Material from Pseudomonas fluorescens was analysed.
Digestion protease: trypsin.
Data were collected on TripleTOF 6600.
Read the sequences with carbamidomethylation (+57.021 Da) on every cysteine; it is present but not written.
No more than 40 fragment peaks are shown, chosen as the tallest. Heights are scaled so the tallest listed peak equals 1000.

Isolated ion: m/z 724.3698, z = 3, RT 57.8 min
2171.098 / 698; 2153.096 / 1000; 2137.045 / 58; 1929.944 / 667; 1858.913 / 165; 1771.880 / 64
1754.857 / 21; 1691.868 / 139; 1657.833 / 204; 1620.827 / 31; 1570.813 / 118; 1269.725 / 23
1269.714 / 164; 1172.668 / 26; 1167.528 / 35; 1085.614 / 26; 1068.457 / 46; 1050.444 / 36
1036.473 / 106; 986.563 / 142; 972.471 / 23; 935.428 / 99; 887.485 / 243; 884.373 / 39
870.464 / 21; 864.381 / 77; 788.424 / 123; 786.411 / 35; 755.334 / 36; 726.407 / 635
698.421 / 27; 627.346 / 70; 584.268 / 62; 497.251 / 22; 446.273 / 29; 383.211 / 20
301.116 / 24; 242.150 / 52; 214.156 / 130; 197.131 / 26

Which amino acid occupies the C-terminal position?
It is lysine (K).

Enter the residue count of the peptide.
The peptide has 21 residues.

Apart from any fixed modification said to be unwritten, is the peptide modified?
No, none to report.

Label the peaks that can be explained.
{"y(4)": 446.273, "y(7) +NEV": 788.424, "y(8) +V": 887.485, "y(9) +V": 986.563, "y(11) +SV": 1172.668, "y(12) +P": 1269.714, "y(15) +GDE": 1570.813, "y(16) +S": 1657.833, "y(17) +N": 1771.880, "y(18) +S": 1858.913, "y(19) +A": 1929.944, "b(2) +QI": 242.150, "y(8)-NH3": 870.464, "y(17)-NH3": 1754.857, "b(6)-NH3": 584.268, "b(8)-H2O": 755.334, "b(9)-H2O": 884.373, "b(11)-H2O": 1068.457, "b(12)-H2O": 1167.528, "a(2)": 214.156, "p": 2171.098}

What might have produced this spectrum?
QIASNSGDEPSVVVNEVKNGK [very strong, 99%]